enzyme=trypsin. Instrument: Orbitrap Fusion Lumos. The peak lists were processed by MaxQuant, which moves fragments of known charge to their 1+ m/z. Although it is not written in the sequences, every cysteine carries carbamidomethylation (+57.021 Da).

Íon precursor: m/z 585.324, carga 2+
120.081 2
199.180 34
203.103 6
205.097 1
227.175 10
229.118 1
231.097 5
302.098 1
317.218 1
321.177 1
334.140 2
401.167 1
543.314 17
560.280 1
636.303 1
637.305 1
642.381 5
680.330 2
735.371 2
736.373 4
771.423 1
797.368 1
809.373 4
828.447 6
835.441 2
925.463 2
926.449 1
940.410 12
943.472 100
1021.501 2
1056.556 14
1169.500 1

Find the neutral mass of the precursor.
By the relation M = (m/z − 1.00728) × 2, M is 1168.633 Da.

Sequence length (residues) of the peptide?
Length: 11 residues.

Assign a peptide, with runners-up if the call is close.
IIN[Deamidated]GEVPEGLK
Confidence: 0.99

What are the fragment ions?
943.47 y(9)+ | 199.18 a(2)+ | 543.31 y(5)+ | 1056.56 y(10)+ | 227.18 b(2)+ | 828.45 y(8)+ | 642.38 y(6)+ | 925.46 y(9)-H2O+ | 926.45 y(9)-NH3+ | 771.42 y(7)+ | 229.12 int. IN[Deamidated] | 302.10 int. N[Deamidated]GE | 317.22 y(3)+ | 401.17 int. N[Deamidated]GEV

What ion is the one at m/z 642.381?
You are looking at y(6)+ at m/z 642.381, which corresponds to the last 6 residues (VPEGLK), charge 1+.